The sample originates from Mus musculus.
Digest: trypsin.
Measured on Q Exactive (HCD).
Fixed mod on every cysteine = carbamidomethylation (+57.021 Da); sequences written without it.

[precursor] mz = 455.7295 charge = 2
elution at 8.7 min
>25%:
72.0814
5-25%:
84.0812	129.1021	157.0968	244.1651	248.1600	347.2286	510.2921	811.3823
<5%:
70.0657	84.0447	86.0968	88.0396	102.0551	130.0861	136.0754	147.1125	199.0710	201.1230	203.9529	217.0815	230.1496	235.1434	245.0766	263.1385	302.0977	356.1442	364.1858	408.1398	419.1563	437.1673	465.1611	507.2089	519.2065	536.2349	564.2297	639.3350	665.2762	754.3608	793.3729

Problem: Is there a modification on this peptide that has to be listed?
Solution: Yes, it bears deamidation on N3.

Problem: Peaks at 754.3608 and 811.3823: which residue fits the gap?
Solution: The peaks are 57.0215 apart, matching glycine (G) with residue mass 57.0215.

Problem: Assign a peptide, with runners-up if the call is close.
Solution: VGN(+0.98)EYVTK
P(correct): 0.99

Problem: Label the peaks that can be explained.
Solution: Imm-V (72.08), y7 (811.38), y2 (248.16), a2 (129.10), b2 (157.10), y4 (510.29), y3 (347.23), Imm-K-NH3 (84.08), y1 (147.11), y5 (639.34), y6 (754.36), a5 (536.23), int. GN(+0.98)EY (465.16), int. N(+0.98)EY (408.14), Imm-Y (136.08), int. N(+0.98)E (245.08), int. GN(+0.98)E (302.10), int. N(+0.98)E-CO (217.08), b5 (564.23), y1-NH3 (130.09), y2-H2O (230.15), Imm-E-H2O (84.04), int. YV-CO (235.14), Imm-E (102.06), int. VT (201.12), int. YV (263.14), int. YVT (364.19), int. N(+0.98)EYV (507.21), y7-H2O (793.37)

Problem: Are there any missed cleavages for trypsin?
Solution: Missed cleavages: none.

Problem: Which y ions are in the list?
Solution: y1, y2, y3, y4, y5, y6 and y7.

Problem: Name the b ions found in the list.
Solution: b2 and b5.